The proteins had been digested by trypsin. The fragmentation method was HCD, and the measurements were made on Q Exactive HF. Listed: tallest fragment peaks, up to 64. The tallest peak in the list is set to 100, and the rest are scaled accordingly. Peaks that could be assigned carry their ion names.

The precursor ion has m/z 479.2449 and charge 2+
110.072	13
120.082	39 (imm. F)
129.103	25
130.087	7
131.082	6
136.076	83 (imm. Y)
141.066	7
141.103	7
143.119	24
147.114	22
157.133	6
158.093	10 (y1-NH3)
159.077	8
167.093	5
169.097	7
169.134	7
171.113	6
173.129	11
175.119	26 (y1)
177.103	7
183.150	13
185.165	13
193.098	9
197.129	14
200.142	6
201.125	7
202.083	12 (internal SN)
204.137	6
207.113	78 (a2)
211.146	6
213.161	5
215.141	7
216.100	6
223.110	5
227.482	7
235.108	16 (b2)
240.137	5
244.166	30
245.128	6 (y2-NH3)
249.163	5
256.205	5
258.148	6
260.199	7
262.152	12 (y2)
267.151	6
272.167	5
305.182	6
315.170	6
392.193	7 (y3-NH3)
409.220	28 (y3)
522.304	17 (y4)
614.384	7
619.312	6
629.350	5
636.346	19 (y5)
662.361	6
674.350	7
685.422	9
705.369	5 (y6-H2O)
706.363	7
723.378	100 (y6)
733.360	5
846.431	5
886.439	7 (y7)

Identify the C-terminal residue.
Residue: arginine (R).

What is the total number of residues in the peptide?
8 residues.

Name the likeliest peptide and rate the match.
  AYSNIFSR: 0.99

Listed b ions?
b2.

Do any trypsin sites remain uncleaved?
No, none.

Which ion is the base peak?
Identity of m/z 723.378: y6 - the last 6 residues (SNIFSR), charge 1+.